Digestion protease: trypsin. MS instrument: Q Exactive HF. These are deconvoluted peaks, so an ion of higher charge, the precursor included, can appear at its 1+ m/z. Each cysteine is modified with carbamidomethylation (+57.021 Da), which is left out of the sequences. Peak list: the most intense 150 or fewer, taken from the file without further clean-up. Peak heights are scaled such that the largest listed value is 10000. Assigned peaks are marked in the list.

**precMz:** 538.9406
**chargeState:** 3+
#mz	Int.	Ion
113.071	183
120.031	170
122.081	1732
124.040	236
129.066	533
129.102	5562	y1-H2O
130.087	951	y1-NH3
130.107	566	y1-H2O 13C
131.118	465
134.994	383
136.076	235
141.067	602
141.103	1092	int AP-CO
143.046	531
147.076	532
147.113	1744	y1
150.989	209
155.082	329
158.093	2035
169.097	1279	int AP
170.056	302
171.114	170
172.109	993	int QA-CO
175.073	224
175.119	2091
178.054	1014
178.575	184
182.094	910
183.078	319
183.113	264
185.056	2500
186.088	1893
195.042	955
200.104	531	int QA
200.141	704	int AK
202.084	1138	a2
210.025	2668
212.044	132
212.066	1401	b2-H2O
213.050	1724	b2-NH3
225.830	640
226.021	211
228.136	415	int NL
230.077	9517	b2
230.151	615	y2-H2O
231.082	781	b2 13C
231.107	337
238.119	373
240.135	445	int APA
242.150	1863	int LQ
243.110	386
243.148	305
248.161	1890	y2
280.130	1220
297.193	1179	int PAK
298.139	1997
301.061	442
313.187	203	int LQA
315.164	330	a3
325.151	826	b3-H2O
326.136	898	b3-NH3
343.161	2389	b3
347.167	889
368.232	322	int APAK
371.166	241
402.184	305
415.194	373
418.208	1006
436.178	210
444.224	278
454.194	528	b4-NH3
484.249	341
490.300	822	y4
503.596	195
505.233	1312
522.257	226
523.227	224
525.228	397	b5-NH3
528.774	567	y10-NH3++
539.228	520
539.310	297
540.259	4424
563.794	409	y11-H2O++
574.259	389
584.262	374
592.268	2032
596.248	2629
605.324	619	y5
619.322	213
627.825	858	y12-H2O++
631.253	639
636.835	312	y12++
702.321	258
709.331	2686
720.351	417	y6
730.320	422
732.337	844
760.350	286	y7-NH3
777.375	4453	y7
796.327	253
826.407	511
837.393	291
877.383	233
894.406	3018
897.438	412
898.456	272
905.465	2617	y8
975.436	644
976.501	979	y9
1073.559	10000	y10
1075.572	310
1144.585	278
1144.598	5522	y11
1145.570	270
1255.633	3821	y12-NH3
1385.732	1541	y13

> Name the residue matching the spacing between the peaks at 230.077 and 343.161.
Observed difference: 113.084. Matching residue: leucine or isoleucine (L/I). Residue mass: 113.084.

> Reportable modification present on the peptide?
None to report.

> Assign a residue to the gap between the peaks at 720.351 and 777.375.
Delta = 57.024; match: glycine (G) (residue mass 57.021).

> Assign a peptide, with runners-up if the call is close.
DNLQAPAKGDDNKTK (0.99)

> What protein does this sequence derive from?
tRNA (uracil(54)-C(5))-methyltransferase (TRM2, P33753, Saccharomyces cerevisiae), residues 476 to 490.

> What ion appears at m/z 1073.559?
m/z 1073.559: y10, the last 10 residues (PAKGDDNKTK), charge 1+.